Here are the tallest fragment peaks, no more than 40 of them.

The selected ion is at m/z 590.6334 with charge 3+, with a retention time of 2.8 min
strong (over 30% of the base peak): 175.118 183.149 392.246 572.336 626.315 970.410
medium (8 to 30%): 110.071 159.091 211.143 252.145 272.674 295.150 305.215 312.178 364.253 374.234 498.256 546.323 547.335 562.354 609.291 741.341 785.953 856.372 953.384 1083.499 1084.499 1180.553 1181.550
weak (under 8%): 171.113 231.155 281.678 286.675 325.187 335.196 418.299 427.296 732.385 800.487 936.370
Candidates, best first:
1) [+304.2071]-SPTPLNDDQWHR (0.99)
Mods: a TMTpro tag on the N-terminus; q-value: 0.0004; Protein: Contactin-associated protein-like 2 (CNTNAP2, Q9UHC6); Location: 873-884; Species: Homo sapiens; Precursor neutral mass: 1768.878 Da; Residues whose order the peaks leave open: P2-T3
Explained peaks:
- b1, 392.246
- b3-H2O, 572.336
- y7, 970.410
- y1, 175.118
- internal-PL-CO, 183.149
- y4, 626.315
- y5, 741.341
- immonium H, 110.071
- a3, 562.354
- y2, 312.178
- y6, 856.372
- y8 iso1, 1084.499
- y8, 1083.499
- y7-NH3, 953.384
- y9, 1180.553
- y3, 498.256
- a1, 364.253
- y2-NH3, 295.150
- y4-NH3, 609.291
- intact tag, 305.215
- internal-PL, 211.143
- immonium W, 159.091
- b5, 800.487
- internal-PLN, 325.187

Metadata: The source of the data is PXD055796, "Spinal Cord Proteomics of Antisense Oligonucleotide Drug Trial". Sample from Homo sapiens. Sample conditions: run type: fraction series; material: spinal cord tissue; extract: high-pH reversed-phase peptide fraction; fraction: 58. The digesting enzyme was trypsin. Acquired on Orbitrap Astral with HCD.